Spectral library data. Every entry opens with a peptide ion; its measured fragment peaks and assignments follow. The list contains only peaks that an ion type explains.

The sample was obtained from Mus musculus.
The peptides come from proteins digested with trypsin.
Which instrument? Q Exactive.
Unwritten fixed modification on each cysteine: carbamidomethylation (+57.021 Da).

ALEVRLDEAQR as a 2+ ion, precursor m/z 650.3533
<pre>
101.071 / 112 imm Q
102.055 / 117 imm E
112.087 / 86 imm R-NH3
157.133 / 592 a2
158.092 / 111 y1-NH3
175.119 / 706 y1
185.128 / 464 b2
201.123 / 33 EV-CO internal
229.118 / 32 EV internal
286.151 / 84 y2-NH3
303.176 / 45 y2
314.170 / 214 b3
374.213 / 363 y3
485.252 / 40 y4-H2O
493.772 / 1000 y8^2+
503.256 / 629 y4
549.776 / 30 y9-NH3^2+
569.341 / 104 b5
618.284 / 131 y5
641.356 / 73 prec-H2O^2+
641.840 / 174 prec-NH3^2+
731.365 / 256 y6
797.452 / 504 b7
870.443 / 174 y7-NH3
898.503 / 30 a8
926.493 / 311 b8
969.515 / 231 y8-NH3
997.537 / 163 b9
1097.593 / 86 a10
1125.586 / 225 b10
</pre>
Conf.: 0.99